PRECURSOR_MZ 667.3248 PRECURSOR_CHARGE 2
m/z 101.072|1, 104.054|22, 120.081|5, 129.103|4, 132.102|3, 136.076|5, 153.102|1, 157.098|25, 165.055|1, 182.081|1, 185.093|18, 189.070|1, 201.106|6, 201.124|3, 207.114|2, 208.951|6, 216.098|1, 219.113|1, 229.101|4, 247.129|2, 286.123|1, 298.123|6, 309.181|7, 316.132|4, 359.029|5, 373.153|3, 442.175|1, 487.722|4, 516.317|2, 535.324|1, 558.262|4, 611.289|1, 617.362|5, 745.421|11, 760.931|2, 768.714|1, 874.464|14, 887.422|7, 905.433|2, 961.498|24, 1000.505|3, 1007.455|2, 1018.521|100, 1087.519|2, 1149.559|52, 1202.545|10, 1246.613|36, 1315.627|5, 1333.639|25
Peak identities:
m/z 101.072: immonium Q
m/z 104.054: immonium M
m/z 132.102: y(1)
m/z 157.098: a(2)
m/z 185.093: b(2)
m/z 189.070: MG internal
m/z 201.106: PM-28 internal
m/z 229.101: PM internal
m/z 247.129: y(2)
m/z 286.123: PMG internal
m/z 298.123: b(3)-18
m/z 316.132: b(3)
m/z 373.153: b(4)
m/z 442.175: b(5)-18
m/z 487.722: b(9)^2+
m/z 516.317: y(4)
m/z 617.362: y(5)
m/z 745.421: y(6)
m/z 874.464: y(7)
m/z 961.498: y(8)
m/z 1000.505: y(9)-18
m/z 1018.521: y(9)
m/z 1087.519: b(10)
m/z 1149.559: y(10)
m/z 1202.545: b(11)
m/z 1246.613: y(11)
m/z 1333.639: p
Suggested sequence: SPMGSEQTRLDL
Certainty: 0.99
Not ruled out: none in contention
Mods: none
Error: +0.5 ppm
Bond coverage: 11 of 11
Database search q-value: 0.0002
Protein's organism: Homo sapiens
Measured neutral mass: 1332.635 Da
Order not fixed by the main ion series: none

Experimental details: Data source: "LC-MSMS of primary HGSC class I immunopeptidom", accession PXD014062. Organism: Homo sapiens. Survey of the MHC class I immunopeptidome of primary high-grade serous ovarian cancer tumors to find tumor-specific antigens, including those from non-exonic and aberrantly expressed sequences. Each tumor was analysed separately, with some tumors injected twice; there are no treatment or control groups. Sample conditions: material: ovarian tumor tissue; clinical group: high-grade serous ovarian carcinoma; extract: MHC class I immunoprecipitated peptides (W6/32). Note that the peptides were measured with no protease digestion. Tandem mass spectra were obtained on Q Exactive HF.